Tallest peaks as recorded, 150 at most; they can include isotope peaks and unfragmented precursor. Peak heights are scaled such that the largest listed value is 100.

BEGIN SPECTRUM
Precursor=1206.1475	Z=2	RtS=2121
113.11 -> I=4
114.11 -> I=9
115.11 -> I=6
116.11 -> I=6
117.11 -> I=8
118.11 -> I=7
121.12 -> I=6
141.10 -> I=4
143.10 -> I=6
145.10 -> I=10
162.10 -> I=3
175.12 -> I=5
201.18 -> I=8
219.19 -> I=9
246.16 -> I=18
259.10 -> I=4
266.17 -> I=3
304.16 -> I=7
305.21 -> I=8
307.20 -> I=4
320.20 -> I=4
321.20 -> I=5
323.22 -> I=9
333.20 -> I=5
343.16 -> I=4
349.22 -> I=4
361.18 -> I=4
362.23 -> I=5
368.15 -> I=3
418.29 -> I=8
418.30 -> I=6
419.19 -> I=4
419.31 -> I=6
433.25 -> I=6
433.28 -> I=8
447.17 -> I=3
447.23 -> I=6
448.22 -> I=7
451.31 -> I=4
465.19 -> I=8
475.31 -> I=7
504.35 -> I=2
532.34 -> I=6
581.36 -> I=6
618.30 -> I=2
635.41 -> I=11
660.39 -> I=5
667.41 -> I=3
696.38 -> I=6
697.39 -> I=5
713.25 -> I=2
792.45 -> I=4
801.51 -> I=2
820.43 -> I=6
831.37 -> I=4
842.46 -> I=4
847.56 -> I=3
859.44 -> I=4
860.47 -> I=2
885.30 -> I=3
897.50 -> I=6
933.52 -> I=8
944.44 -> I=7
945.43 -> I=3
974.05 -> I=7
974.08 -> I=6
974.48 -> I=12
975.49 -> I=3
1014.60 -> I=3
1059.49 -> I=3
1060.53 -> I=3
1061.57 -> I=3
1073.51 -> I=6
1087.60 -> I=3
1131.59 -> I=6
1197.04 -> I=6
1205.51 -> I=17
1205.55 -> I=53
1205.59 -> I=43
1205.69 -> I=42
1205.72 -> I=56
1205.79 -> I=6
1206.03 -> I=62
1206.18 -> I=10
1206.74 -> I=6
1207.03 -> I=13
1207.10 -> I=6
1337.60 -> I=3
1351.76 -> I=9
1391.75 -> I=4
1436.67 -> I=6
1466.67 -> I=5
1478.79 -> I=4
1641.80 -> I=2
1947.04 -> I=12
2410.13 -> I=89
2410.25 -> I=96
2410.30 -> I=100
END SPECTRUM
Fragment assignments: reporter ion 113.11 | reporter ion 114.11 | reporter ion 115.11 | reporter ion 116.11 | reporter ion 117.11 | reporter ion 118.11 | reporter ion 121.12 | tag ion 305.21 | y3 368.15 | b1 433.28 | y4 465.19 | a2 504.35 | b2 532.34 | b3 660.39 | y9(2+) 696.38 | b4 820.43 | y5 897.50 | b5 933.52 | b11(2+) 974.05 | y7 1131.59 | y9 1391.75 | y10 1478.79
Best match: (+304.21)-QVQC(+57.02)ISFIAYK(+304.21)PEGY (confidence 90%)
Elemental formula: C97[13C]14H171N25[15N]2O30S
Share of listed intensity explained: 13%
Source protein: Ribulose bisphosphate carboxylase small subunit, chloroplastic (RBCS, A0A444X9E1)
Protein's organism: Arachis hypogaea
Residues whose order the peaks leave open: F7-I8, A9-Y10, E13-Y15

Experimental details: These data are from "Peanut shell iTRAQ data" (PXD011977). Biological source: Arachis hypogaea. Recorded for this sample: run type: fraction series; material: shell; extract: high-pH reversed-phase peptide fraction; itraq channels: mixed treatment conditions. Proteolysis was carried out with trypsin. The instrument in this experiment was TripleTOF 5600.